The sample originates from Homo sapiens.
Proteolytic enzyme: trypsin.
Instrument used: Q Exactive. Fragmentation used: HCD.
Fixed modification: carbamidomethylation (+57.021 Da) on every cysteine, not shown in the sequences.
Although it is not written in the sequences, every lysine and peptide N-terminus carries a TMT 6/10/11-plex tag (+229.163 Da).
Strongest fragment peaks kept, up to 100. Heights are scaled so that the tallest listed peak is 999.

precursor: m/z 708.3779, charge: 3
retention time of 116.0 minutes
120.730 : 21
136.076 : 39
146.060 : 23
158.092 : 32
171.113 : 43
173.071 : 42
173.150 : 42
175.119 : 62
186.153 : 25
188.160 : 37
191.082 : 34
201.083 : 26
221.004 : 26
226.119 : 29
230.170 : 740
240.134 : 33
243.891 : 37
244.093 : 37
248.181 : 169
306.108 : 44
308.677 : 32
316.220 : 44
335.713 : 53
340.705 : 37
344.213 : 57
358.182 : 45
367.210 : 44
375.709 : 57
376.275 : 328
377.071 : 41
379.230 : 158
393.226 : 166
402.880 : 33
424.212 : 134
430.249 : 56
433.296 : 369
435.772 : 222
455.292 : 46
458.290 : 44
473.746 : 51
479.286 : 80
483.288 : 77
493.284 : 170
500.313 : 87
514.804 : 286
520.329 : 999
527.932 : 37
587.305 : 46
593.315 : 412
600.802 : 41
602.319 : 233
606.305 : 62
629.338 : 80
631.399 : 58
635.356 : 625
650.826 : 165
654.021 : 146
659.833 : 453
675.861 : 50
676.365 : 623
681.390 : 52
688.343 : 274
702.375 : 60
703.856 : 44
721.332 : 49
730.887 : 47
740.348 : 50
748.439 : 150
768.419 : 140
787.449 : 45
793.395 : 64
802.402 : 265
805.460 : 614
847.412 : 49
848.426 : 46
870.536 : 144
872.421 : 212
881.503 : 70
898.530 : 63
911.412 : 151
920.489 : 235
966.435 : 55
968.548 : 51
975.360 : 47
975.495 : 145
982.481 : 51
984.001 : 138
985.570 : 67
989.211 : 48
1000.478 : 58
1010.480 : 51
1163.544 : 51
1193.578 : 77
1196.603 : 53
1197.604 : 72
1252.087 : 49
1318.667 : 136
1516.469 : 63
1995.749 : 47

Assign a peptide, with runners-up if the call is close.
NRPTSISW(diox)DGLDSGK
Estimated probability: 90%

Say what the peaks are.
int(GL) = 171.113; cleaved tag = 230.170; int(SW(diox)) = 306.108; a1 = 316.220; b4-H2O++ = 340.705; b1 = 344.213; y1 = 376.275; b5++ = 393.226; y2 = 433.296; b2-NH3 = 483.288; b7++ = 493.284; b2 = 500.313; y3 = 520.329; b8-H2O++ = 593.315; b8++ = 602.319; y4 = 635.356; b9-H2O++ = 650.826; b9++ = 659.833; b4-NH3 = 681.390; b10++ = 688.343; p-H2O+++ = 702.375; y5 = 748.439; b5-NH3 = 768.419; y6-H2O = 787.449; b12-H2O++ = 793.395; b12++ = 802.402; y6 = 805.460; a6 = 870.536; b6-NH3 = 881.503; b6 = 898.530; y7 = 920.489; b7 = 985.570; b9 = 1318.667

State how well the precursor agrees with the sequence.
That is an error of +2.7 ppm, since the calculated m/z is 708.3760.

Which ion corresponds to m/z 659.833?
The peak at m/z 659.833 is b9++: the first 9 residues (NRPTSISWD), charge 2+.